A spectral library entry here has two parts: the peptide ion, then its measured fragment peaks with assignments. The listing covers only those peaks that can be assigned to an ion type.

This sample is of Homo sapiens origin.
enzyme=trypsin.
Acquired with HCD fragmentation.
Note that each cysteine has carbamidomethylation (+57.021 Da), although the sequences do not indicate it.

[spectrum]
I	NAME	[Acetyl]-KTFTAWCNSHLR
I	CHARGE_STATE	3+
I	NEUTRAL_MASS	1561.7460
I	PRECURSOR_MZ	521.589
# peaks
133.043   22% (imm. C(cam))
143.118   10% (a1)
158.092   6% (y1-17)
159.092   100% (imm. W)
171.113   19% (b1)
175.119   39% (y1)
213.135   4% (y3^2)
221.129   31% (int(TF-28))
225.098   4% (int(SH))
231.113   10% (int(TF-18))
249.124   14% (int(TF))
256.651   5% (y4^2)
272.161   4% (b2)
288.203   20% (y2)
332.161   6% (int(TFT-18))
350.171   5% (int(TFT))
393.688   5% (y6^2)
408.237   3% (y3-17)
419.228   3% (b3)
425.262   14% (y3)
478.214   7% (y7-17^2)
502.267   5% (b4-18)
503.248   6% (b4-17)
512.294   21% (y4)
563.320   3% (a5)
573.303   6% (b5-18)
574.284   7% (b5-17)
591.315   8% (b5)
609.309   8% (y5-17)
626.337   42% (y5)
637.305   5% (y10-18^2)
769.342   12% (y6-17)
786.367   52% (y6)
955.420   5% (y7-17)
972.447   19% (y7)
1043.484   12% (y8)
1044.488   13% (y8 iso1)
1144.533   10% (y9)
1145.534   10% (y9 iso1)
Match probability: 99%

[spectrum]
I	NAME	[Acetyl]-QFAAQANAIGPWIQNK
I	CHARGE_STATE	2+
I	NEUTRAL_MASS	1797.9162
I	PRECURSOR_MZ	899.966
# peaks
130.086   12% (y1-17)
143.081   32% (a1)
147.113   32% (y1)
155.082   19% (int(GP))
159.092   18% (imm. W)
200.103   20% (int(AQ))
242.151   13% (int(IQ))
256.145   18% (int(PW-28))
261.156   20% (y2)
271.141   10% (int(AAQ))
284.139   21% (int(PW))
290.150   56% (a2)
300.134   29% (b2-18)
301.118   46% (b2-17)
314.144   12% (int(QAN))
318.145   60% (b2)
341.161   45% (int(GPW))
372.155   45% (b3-17)
372.188   37% (y3-17)
389.182   59% (b3)
389.214   31% (y3)
442.208   11% (b4-18)
443.192   10% (b4-17)
454.244   14% (int(IGPW))
460.220   23% (b4)
502.299   23% (y4)
525.281   11% (int(PWIQ))
588.278   10% (b5)
768.403   11% (y6-17)
785.431   36% (y6)
825.424   10% (y7-17)
842.453   100% (y7)
955.537   30% (y8)
1026.575   11% (y9)
1140.614   18% (y10)
1211.659   16% (y11)
1322.687   14% (y12-17)
Match probability: 99%